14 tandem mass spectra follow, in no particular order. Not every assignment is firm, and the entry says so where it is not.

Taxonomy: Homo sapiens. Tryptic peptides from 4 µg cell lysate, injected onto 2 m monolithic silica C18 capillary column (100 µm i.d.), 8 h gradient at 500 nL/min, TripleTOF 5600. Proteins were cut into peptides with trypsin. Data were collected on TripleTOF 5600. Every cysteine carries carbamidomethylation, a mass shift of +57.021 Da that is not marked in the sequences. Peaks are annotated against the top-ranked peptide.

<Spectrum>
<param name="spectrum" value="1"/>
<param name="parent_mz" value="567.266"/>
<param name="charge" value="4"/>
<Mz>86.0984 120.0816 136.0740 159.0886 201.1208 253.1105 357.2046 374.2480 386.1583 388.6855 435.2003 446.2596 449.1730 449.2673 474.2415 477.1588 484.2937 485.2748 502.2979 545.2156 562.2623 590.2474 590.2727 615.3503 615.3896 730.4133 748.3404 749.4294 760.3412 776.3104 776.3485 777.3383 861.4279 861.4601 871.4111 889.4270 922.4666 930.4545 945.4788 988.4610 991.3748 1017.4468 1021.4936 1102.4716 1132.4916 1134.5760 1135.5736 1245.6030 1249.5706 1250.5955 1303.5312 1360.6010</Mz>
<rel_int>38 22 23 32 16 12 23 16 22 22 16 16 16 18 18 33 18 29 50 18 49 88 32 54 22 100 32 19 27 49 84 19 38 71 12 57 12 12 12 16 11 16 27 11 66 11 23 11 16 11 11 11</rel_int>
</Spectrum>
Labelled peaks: y_3 +NLK = 374.2480, y_4 +Q = 502.2979, y_5 +L = 615.3896, y_6 +D = 730.4133, y_7 +M = 861.4601, y_8 +C = 1021.4936, y_9 +L = 1134.5760, b_4 = 590.2474, b_5 +W = 776.3485, b_6 +I = 889.4270, b_8 +QD = 1132.4916, b_9 +L = 1245.6030, y_4-H2O = 484.2937, y_4-NH3 = 485.2748, y_6-NH3^2 = 357.2046, b_6-H2O = 871.4111, b_11-NH3^2 = 760.3412, a_3 = 449.1730, a_4 = 562.2623, a_6 = 861.4279, imm L/I = 86.0984
Peptide matches:
  RCCLWIQDLCMDLQNLK (prob. 0.99)
Elemental formula: C95H156N28O28S4; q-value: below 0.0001; Taxon: Homo sapiens; Neutral mass: 2265.035 Da

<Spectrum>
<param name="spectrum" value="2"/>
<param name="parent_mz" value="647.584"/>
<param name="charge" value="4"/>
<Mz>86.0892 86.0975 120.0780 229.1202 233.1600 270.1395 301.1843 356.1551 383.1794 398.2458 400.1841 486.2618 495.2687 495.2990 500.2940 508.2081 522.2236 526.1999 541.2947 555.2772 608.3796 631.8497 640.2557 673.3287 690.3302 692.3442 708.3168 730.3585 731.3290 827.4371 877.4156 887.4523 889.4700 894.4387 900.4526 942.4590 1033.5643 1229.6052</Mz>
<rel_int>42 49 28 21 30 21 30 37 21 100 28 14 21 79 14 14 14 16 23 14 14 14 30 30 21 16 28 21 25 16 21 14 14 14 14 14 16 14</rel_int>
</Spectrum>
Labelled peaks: y_3 +PGK = 301.1843, y_4 +P = 398.2458, y_5 +P = 495.2990, y_6 +L = 608.3796, b_7 = 640.2557, b_5-H2O = 508.2081, int. GNLD = 400.1841, imm L/I = 86.0975, imm F = 120.0780
Peptide matches:
  (pyro)-QEGLDGGLPEEVLFGNLDLLPPPGK (prob. 0.60)
Neutral mass: 2586.307 Da

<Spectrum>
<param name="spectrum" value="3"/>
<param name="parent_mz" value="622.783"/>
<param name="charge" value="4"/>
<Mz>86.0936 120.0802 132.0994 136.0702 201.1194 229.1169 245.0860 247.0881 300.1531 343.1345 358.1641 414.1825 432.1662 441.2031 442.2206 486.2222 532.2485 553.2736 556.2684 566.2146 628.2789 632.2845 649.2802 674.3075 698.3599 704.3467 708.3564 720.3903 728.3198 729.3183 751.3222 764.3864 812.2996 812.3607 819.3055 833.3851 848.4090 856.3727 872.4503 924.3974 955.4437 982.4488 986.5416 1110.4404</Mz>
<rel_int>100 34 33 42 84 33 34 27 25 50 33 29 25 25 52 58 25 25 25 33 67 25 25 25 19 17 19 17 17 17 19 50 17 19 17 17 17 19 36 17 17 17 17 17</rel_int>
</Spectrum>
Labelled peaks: y_1 +I = 132.0994, y_8 = 872.4503, b_2 +DI = 229.1169, b_3 +E = 358.1641, b_4 +Q = 486.2222, b_5 +Y = 649.2802, b_6 +Y = 812.3607, a_2 = 201.1194, int. ADL = 300.1531, imm L/I = 86.0936
Peptide matches:
  DIEQYYSTQIDEMPMNVADLI (prob. 0.90)
Elemental formula: C108H166N24O39S2; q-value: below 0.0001; Taxon: Homo sapiens; Neutral mass: 2487.103 Da

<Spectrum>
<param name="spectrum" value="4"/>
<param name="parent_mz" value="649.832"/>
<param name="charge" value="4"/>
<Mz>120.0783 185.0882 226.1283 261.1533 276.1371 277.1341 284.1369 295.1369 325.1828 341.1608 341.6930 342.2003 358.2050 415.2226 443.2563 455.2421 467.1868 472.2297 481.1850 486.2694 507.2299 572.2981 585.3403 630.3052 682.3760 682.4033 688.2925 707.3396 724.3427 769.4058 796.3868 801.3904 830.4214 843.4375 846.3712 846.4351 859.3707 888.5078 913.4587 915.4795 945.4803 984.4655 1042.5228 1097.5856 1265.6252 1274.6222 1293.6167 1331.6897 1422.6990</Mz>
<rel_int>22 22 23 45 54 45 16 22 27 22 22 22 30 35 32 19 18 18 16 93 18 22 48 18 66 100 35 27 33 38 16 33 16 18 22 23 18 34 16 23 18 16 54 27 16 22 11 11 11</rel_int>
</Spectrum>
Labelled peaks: y_2 +NK = 261.1533, y_3 +P = 358.2050, y_4 +G = 415.2226, y_7 +PVA = 682.3760, y_7^2 = 341.6930, y_8 +S = 769.4058, y_12 = 1265.6252, b_2 +FQ = 276.1371, b_4 +LP = 486.2694, b_5 +V = 585.3403, b_11 = 1331.6897, int. PVAG = 325.1828, int. PVFLD = 572.2981, imm F = 120.0783
Peptide matches:
  FQLPVFLDSHFVYSFSPVAGPNK (prob. 0.90)
Elemental formula: C126H178N28O32; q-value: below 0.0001; Taxon: Homo sapiens; Neutral mass: 2595.299 Da

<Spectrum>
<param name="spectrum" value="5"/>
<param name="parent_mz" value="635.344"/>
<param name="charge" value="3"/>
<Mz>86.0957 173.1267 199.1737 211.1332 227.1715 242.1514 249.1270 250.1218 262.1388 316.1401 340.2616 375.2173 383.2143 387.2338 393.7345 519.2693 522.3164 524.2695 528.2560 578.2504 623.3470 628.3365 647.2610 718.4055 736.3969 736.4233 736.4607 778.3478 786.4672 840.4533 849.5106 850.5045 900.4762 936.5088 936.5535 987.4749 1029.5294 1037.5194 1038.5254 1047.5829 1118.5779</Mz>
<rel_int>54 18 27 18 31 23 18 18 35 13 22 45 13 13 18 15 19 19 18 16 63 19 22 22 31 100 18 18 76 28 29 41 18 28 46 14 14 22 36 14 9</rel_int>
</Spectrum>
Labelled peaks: y_2 +DK = 262.1388, y_3 +I = 375.2173, y_5 +TF = 623.3470, y_6 +L = 736.4233, y_7 +L = 849.5106, y_8 +S = 936.5535, b_2 +LL = 227.1715, b_3 +L = 340.2616, b_8 = 840.4533, y_6-H2O = 718.4055, y_9-NH3 = 1047.5829, b_10-H2O = 1037.5194, b_10-NH3 = 1038.5254, int. LQ = 242.1514, imm L/I = 86.0957
Peptide matches:
  LLLQGEADQSLLTFIDK (prob. 0.99)
Elemental formula: C86H142N20O28; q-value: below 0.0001; Taxon: Homo sapiens; Neutral mass: 1903.010 Da

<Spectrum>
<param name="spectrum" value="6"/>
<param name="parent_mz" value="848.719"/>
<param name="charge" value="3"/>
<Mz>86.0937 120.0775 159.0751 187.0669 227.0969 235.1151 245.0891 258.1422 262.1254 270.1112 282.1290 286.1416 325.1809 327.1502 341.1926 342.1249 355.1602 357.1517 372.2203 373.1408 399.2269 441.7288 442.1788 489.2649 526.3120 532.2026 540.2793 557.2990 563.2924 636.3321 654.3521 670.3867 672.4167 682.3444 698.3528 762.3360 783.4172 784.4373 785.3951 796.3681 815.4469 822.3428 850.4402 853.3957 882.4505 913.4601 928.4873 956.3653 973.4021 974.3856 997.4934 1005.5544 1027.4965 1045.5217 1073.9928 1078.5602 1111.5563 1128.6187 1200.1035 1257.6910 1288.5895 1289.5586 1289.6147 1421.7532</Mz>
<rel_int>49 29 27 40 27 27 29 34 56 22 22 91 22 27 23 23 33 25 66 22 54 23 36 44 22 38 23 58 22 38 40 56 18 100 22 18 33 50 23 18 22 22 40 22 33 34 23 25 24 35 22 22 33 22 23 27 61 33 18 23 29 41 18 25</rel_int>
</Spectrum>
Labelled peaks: y_4 = 489.2649, y_5 +F = 636.3321, y_6 +F = 783.4172, y_10 = 1288.5895, b_3 +DAV = 286.1416, b_4 +L = 399.2269, a_2 = 159.0751, a_3 = 258.1422, imm L/I = 86.0937
Peptide matches:
  DAVLPEQSPGDFDFNEFFNLDK (prob. 0.90)
Elemental formula: C116H162N26O39; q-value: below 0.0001; Taxon: Homo sapiens; Neutral mass: 2543.135 Da

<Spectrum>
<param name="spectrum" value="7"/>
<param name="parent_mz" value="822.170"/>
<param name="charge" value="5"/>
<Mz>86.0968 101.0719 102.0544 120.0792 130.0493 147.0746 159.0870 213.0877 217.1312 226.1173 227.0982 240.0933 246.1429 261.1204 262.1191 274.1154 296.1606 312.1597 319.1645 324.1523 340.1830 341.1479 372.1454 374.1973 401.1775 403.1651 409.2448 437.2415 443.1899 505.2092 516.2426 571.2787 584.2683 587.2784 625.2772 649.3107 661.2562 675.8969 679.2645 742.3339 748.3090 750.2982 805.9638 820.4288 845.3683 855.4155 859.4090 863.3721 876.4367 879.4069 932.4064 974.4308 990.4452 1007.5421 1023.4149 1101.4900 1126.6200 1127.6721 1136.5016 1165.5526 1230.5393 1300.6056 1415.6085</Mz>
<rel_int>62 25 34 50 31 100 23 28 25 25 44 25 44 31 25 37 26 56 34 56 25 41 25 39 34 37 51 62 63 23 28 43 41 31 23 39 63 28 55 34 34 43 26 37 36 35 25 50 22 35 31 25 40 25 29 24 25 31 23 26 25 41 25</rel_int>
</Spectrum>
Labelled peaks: y_1 +Q = 147.0746, y_2 +V = 246.1429, y_10 = 990.4452, b_6 = 679.2645, b_7 +A = 750.2982, b_8 +L = 863.3721, b_9 +C = 1023.4149, b_10 +I = 1136.5016, y_1-NH3 = 130.0493, y_7-NH3 = 742.3339, y_17-H2O^2 = 879.4069, b_6-H2O = 661.2562, b_8-H2O = 845.3683, int. PQD = 341.1479, int. CIE = 403.1651, int. PPEL = 437.2415, int. ANEQ = 443.1899, int. PFSSP = 516.2426, imm L/I = 86.0968, imm Q = 101.0719, imm E = 102.0544, imm F = 120.0792
Peptide matches:
  ADDTFEALCIEPFSSPPELPDVMKPQDSGSSANEQAVQ (prob. 0.60)
Neutral mass: 4105.814 Da

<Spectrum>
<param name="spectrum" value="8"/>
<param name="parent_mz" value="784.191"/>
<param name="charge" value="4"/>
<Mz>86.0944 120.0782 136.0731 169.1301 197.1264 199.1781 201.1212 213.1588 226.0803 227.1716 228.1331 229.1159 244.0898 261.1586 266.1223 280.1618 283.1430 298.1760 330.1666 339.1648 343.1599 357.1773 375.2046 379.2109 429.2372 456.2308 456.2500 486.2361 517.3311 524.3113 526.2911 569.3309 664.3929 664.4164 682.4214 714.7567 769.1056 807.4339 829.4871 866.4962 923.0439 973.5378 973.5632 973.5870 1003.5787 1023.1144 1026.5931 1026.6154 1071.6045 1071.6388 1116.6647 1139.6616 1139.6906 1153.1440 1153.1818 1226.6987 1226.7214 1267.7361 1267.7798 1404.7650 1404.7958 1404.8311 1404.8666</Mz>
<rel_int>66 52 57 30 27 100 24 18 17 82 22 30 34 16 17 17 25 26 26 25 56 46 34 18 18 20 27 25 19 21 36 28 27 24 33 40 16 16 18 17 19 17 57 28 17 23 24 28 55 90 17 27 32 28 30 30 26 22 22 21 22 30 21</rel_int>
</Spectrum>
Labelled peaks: y_5 = 517.3311, y_6 +F = 664.3929, y_9 +FSK = 1026.5931, y_10 +I = 1139.6906, y_11 +Q = 1267.7361, y_12 +H = 1404.7958, y_15^2 +DVL = 866.4962, y_16^2 +L = 923.0439, y_17^2 +T = 973.5632, y_19^2 +PV = 1071.6045, y_19^3 = 714.7567, y_20^2 +Y = 1153.1440, y_20^3 = 769.1056, y_21^2 +F = 1226.6987, y_24^2 +ENL = 1404.7650, b_2 +II = 227.1716, b_5 +VEN = 569.3309, b_6 +L = 682.4214, b_7 +F = 829.4871, a_2 = 199.1781, int. IV = 213.1588, int. NL = 228.1331, int. LF = 261.1586, int. PVT = 298.1760, int. TLD = 330.1666, int. ENL-H2O = 339.1648, int. VEN = 343.1599, int. ENL = 357.1773, int. NLF = 375.2046, int. LHQ = 379.2109, int. VTLD = 429.2372, int. IVEN = 456.2500, int. PVTLD = 526.2911, imm L/I = 86.0944, imm F = 120.0782, imm Y = 136.0731
Peptide matches:
  IIVENLFYPVTLDVLHQIFSKFGTVLK (prob. 0.90)
Elemental formula: C152H237N33O38; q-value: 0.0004; Taxon: Homo sapiens; Neutral mass: 3132.735 Da

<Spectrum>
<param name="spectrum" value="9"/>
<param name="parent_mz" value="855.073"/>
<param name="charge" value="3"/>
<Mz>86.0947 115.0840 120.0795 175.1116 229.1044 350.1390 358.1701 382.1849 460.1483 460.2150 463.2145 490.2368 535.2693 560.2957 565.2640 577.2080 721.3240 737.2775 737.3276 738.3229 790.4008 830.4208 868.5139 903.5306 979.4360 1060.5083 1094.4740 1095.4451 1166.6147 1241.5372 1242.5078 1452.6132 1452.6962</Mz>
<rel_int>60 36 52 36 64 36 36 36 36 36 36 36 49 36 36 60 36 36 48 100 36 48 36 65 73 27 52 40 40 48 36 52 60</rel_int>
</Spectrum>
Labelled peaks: y_4 = 535.2693, y_6 +SD = 737.3276, y_8 +EL = 979.4360, y_8^2 = 490.2368, y_9 +D = 1094.4740, y_10 +F = 1241.5372, b_14-NH3 = 1452.6962, imm L/I = 86.0947, imm F = 120.0795
Peptide matches:
  ACSTPPGPQTVLIFDELSDSLCR (prob. 0.60)
Neutral mass: 2562.197 Da

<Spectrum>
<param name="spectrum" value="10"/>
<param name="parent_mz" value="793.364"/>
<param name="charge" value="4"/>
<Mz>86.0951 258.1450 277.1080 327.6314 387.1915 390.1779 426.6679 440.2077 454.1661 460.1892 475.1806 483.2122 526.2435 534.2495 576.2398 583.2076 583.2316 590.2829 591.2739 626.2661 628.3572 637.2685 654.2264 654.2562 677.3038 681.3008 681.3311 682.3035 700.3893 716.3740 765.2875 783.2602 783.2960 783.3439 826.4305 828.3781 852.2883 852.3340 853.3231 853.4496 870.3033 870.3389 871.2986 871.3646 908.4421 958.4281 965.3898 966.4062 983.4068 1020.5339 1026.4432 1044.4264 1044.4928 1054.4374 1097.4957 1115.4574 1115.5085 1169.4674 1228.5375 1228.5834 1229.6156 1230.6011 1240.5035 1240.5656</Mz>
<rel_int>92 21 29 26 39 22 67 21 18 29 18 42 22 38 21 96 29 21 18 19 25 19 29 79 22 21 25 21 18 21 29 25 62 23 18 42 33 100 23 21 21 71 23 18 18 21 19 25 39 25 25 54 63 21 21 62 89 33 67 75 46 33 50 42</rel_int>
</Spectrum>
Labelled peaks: y_4 = 534.2495, y_5 +F = 681.3008, y_6 +F = 828.3781, y_9 +ASE = 1115.5085, y_10 +L = 1228.5834, b_4 = 454.1661, b_5 +E = 583.2076, b_6 +A = 654.2562, b_6^2 = 327.6314, b_7 +E = 783.2960, b_8 +S = 870.3389, b_9 +I = 983.4068, b_10 +A = 1054.4374, b_11 +D = 1169.4674, b_12 +A = 1240.5035, b_13^2 +L = 677.3038, y_2-H2O = 258.1450, y_3-H2O = 387.1915, y_8-H2O = 1026.4432, y_9-H2O = 1097.4957, b_7-H2O = 765.2875, b_8-H2O^2 = 426.6679, b_9-H2O = 965.3898, b_11-H2O^2 = 576.2398, imm L/I = 86.0951
Peptide matches:
  HSDNEAESIADALSSTSNILASEFFEEEK (prob. 0.99)
Elemental formula: C134H204N34O55; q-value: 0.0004; Taxon: Homo sapiens; Neutral mass: 3169.427 Da

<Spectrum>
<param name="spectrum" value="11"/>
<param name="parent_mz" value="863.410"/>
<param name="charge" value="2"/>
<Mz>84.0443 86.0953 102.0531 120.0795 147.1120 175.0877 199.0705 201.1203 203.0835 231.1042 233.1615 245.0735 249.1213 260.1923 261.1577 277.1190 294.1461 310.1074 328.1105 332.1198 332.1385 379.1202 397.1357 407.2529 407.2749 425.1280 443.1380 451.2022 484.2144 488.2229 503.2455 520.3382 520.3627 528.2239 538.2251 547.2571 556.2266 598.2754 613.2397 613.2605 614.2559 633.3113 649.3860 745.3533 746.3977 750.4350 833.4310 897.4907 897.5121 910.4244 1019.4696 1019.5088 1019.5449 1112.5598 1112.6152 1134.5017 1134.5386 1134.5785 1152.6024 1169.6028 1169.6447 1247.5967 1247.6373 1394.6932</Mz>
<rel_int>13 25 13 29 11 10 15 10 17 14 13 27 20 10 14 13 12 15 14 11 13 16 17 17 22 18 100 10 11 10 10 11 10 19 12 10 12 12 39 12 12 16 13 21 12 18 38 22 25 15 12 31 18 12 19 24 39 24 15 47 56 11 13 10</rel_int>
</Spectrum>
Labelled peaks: y_5 = 633.3113, y_6 +L = 746.3977, y_7 +S = 833.4310, y_8 +W = 1019.5088, y_9 +D = 1134.5386, y_10 +L = 1247.6373, y_11 +F = 1394.6932, b_2 +MA = 203.0835, a_2 = 175.0877, imm E-H2O = 84.0443, imm L/I = 86.0953, imm F = 120.0795
Peptide matches:
  MAEFLDWSLCNLAR (prob. 0.90)
Elemental formula: C76H116N20O22S2; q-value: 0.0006; Taxon: Homo sapiens; Neutral mass: 1724.805 Da

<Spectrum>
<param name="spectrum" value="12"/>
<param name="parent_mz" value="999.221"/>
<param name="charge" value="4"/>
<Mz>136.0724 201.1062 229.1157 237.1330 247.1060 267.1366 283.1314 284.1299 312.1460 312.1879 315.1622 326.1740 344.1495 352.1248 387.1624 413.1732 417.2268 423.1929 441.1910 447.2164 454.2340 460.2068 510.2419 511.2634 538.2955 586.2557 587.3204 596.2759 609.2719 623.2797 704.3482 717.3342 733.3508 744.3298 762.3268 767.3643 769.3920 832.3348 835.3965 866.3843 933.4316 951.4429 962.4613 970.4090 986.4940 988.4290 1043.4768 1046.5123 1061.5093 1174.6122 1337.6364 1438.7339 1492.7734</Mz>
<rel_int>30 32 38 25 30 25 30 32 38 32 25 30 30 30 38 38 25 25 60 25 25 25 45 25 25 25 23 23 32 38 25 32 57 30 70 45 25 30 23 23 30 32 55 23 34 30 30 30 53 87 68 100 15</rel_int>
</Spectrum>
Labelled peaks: y_6 = 733.3508, y_8 +QT = 962.4613, y_9 +V = 1061.5093, y_10 +L = 1174.6122, y_12 +TY = 1438.7339, b_7 = 762.3268, b_9 +PE = 988.4290, b_5-NH3 = 454.2340, b_7-H2O = 744.3298, b_9-H2O = 970.4090, int. VDE = 344.1495
Peptide matches:
  ATIANMCPEYGATAAFFPVDEVSITYLVQTGRDEEK (prob. 0.60)
Neutral mass: 3992.855 Da

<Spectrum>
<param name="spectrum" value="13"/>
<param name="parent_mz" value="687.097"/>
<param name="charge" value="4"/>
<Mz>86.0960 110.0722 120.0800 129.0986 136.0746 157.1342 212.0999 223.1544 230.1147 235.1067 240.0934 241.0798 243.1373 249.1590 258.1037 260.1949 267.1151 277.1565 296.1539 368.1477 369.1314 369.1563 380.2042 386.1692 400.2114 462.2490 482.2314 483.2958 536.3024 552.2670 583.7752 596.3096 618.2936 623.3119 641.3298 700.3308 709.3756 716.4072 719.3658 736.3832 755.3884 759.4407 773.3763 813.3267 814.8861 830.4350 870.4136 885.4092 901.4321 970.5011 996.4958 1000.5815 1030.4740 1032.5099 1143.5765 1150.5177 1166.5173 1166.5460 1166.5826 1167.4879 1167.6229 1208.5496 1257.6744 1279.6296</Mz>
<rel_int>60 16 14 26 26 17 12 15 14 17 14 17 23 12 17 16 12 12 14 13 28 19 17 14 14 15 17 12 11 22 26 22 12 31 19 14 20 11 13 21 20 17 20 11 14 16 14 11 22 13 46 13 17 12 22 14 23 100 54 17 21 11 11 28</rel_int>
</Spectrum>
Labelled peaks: y_6 = 755.3884, y_10 = 1166.5460, y_10^2 = 583.7752, y_11 +L = 1279.6296, y_13^2 +EH = 773.3763, y_17^2 = 996.4958, b_2 +QE = 258.1037, b_3 +Q = 386.1692, b_6 +LAA = 641.3298, y_3-NH3 = 400.2114, y_12-NH3^2 = 700.3308, b_2-H2O = 240.0934, b_2-NH3 = 241.0798, b_4-NH3 = 482.2314, b_5-H2O = 552.2670, b_6-H2O = 623.3119, b_9-H2O = 970.5011, b_15-NH3^2 = 830.4350, a_2 = 230.1147, int. YA = 235.1067, imm L/I = 86.0960, imm H = 110.0722, imm Y = 136.0746
Peptide matches:
  QEQLAAIYAVLEHLPEANHNSLER (prob. 0.90)
Elemental formula: C120H189N35O39; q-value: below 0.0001; Taxon: Homo sapiens; Neutral mass: 2744.359 Da

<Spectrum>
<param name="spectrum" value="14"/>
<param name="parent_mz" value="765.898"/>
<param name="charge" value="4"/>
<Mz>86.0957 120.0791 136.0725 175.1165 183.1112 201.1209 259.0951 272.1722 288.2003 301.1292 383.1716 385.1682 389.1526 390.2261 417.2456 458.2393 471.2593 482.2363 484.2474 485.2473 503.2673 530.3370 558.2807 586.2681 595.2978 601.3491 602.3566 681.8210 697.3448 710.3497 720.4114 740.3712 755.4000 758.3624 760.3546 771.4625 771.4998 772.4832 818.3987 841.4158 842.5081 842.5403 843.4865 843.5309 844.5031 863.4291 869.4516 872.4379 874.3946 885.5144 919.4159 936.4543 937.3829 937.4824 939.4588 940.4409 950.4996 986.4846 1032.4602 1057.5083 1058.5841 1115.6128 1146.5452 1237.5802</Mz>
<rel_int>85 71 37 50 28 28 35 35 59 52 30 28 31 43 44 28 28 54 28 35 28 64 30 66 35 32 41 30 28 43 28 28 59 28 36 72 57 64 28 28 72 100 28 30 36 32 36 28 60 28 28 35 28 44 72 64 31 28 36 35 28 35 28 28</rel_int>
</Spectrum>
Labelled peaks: y_1 +R = 175.1165, y_2 +I = 288.2003, y_3 +E = 417.2456, y_4 +L = 530.3370, y_7 +GLA = 771.4625, y_8 +A = 842.5081, y_10 +CL = 1115.6128, b_2 +YH = 301.1292, b_9 = 1032.4602, b_7-H2O = 740.3712, int. LCLA = 458.2393, imm L/I = 86.0957
Peptide matches:
  YHGLSSLCNLGCVLSNGLCLAGLALEIR (prob. 0.90)
Elemental formula: C131H218N38O40S3; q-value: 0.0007; Taxon: Homo sapiens; Neutral mass: 3059.563 Da